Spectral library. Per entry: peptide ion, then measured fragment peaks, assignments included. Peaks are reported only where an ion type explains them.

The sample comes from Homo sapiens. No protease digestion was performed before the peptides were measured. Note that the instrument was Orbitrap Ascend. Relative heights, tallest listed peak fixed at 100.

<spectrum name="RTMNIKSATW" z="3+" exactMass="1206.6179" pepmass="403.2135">
<ms2>
<peak MZ="159.09" y="90" label="imm W"/>
<peak MZ="187.09" y="11" label="y1-H2O"/>
<peak MZ="205.10" y="29" label="y1"/>
<peak MZ="306.14" y="8" label="y2"/>
<peak MZ="344.69" y="6" label="y6-NH3^2"/>
<peak MZ="361.20" y="7" label="a3"/>
<peak MZ="389.20" y="22" label="b3"/>
<peak MZ="442.74" y="6" label="b8-H2O^2"/>
<peak MZ="475.25" y="10" label="a4"/>
<peak MZ="486.21" y="8" label="b4-NH3"/>
<peak MZ="502.27" y="11" label="b9^2"/>
<peak MZ="503.24" y="92" label="b4"/>
<peak MZ="588.33" y="100" label="a5"/>
<peak MZ="592.31" y="9" label="y5"/>
<peak MZ="599.30" y="10" label="b5-NH3"/>
<peak MZ="616.32" y="92" label="b5"/>
<peak MZ="744.42" y="46" label="b6"/>
<peak MZ="813.44" y="30" label="b7-H2O"/>
<peak MZ="831.45" y="27" label="b7"/>
<peak MZ="985.53" y="25" label="b9-H2O"/>
</ms2>
</spectrum>
Conf.: 0.99

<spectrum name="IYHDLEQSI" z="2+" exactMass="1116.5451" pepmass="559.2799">
<ms2>
<peak MZ="110.07" y="9" label="imm H"/>
<peak MZ="132.10" y="13" label="y1"/>
<peak MZ="136.08" y="83" label="imm Y"/>
<peak MZ="201.12" y="8" label="y2-H2O"/>
<peak MZ="219.13" y="22" label="y2"/>
<peak MZ="249.16" y="100" label="a2"/>
<peak MZ="277.15" y="22" label="b2"/>
<peak MZ="414.22" y="9" label="b3"/>
<peak MZ="529.24" y="8" label="b4"/>
<peak MZ="642.32" y="9" label="b5"/>
<peak MZ="771.36" y="26" label="b6"/>
<peak MZ="899.43" y="39" label="b7"/>
<peak MZ="968.45" y="10" label="b8-H2O"/>
<peak MZ="969.44" y="12" label="b8-NH3"/>
<peak MZ="986.46" y="10" label="b8"/>
</ms2>
</spectrum>
Conf.: 0.99

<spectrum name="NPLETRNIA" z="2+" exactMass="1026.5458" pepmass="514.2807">
<ms2>
<peak MZ="183.15" y="8" label="internal-PL-CO"/>
<peak MZ="184.11" y="8" label="a2"/>
<peak MZ="195.08" y="8" label="b2-NH3"/>
<peak MZ="203.14" y="2" label="y2"/>
<peak MZ="211.14" y="3" label="internal-PL"/>
<peak MZ="212.10" y="8" label="b2"/>
<peak MZ="243.13" y="2" label="internal-LE"/>
<peak MZ="307.18" y="7" label="b3-H2O"/>
<peak MZ="308.16" y="14" label="b3-NH3"/>
<peak MZ="325.19" y="15" label="b3"/>
<peak MZ="340.19" y="2" label="internal-PLE"/>
<peak MZ="437.20" y="4" label="b4-NH3"/>
<peak MZ="454.23" y="4" label="b4"/>
<peak MZ="473.28" y="6" label="y4"/>
<peak MZ="501.24" y="2" label="internal-ETRN"/>
<peak MZ="505.77" y="2" label="precursor-NH3^2"/>
<peak MZ="574.33" y="45" label="y5"/>
<peak MZ="685.36" y="13" label="y6-H2O"/>
<peak MZ="703.37" y="100" label="y6"/>
<peak MZ="711.38" y="14" label="b6"/>
<peak MZ="798.45" y="2" label="y7-H2O"/>
<peak MZ="808.40" y="20" label="b7-NH3"/>
<peak MZ="816.46" y="56" label="y7"/>
<peak MZ="825.42" y="40" label="b7"/>
<peak MZ="895.50" y="8" label="y8-H2O"/>
<peak MZ="910.51" y="11" label="a8"/>
<peak MZ="913.51" y="63" label="y8"/>
<peak MZ="921.48" y="3" label="b8-NH3"/>
<peak MZ="938.50" y="9" label="b8"/>
<peak MZ="1027.55" y="20" label="precursor"/>
</ms2>
</spectrum>
Conf.: 0.99

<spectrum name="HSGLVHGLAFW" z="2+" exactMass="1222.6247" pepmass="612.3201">
<ms2>
<peak MZ="110.07" y="23" label="imm H"/>
<peak MZ="120.08" y="90" label="imm F"/>
<peak MZ="159.09" y="8" label="imm W"/>
<peak MZ="205.10" y="19" label="y1"/>
<peak MZ="225.10" y="9" label="b2"/>
<peak MZ="352.17" y="12" label="y2"/>
<peak MZ="494.27" y="7" label="b5"/>
<peak MZ="631.33" y="7" label="b6"/>
<peak MZ="688.35" y="46" label="b7"/>
<peak MZ="801.44" y="38" label="b8"/>
<peak MZ="854.46" y="26" label="b9-H2O"/>
<peak MZ="872.48" y="100" label="b9"/>
<peak MZ="1019.54" y="24" label="b10"/>
<peak MZ="1223.63" y="54" label="precursor"/>
</ms2>
</spectrum>
Conf.: 0.99